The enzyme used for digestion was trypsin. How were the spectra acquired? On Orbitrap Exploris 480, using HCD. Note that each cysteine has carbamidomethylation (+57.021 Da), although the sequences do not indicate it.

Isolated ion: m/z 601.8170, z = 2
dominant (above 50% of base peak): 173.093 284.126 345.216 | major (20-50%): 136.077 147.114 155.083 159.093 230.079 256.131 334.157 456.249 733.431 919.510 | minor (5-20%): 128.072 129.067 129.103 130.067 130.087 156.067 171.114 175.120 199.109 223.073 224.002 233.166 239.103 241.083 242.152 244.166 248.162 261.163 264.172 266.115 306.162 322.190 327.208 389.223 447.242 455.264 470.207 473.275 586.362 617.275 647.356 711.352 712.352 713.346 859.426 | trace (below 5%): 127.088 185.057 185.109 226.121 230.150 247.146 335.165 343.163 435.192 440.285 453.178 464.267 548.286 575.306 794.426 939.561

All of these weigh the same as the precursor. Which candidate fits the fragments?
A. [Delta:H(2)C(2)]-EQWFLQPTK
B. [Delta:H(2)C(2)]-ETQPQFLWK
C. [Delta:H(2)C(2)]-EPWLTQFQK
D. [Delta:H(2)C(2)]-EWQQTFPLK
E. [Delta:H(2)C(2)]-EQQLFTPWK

The answer is [Delta:H(2)C(2)]-EQWFLQPTK, option A.

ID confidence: 0.90
Peak identities: 147.114 (y1), 248.162 (y2), 345.216 (y3), 473.275 (y4), 586.362 (y5), 733.431 (y6), 919.510 (y7), 156.067 (b1), 284.126 (b2), 470.207 (b3), 617.275 (b4), 129.103 (y1-H2O), 130.087 (y1-NH3), 230.150 (y2-H2O), 327.208 (y3-H2O), 455.264 (y4-H2O), 456.249 (y4-NH3), 266.115 (b2-H2O), 453.178 (b3-NH3), 712.352 (b5-H2O), 128.072 (a1), 256.131 (a2), 171.114 (internal-PT-CO), 199.109 (internal-PT), 226.121 (internal-QP), 233.166 (internal-FL-CO), 242.152 (internal-LQ), 261.163 (internal-FL), 306.162 (internal-WF-CO), 334.157 (internal-WF), 389.223 (internal-FLQ), 447.242 (internal-WFL), 575.306 (internal-QWFL), 159.093 (imm. W)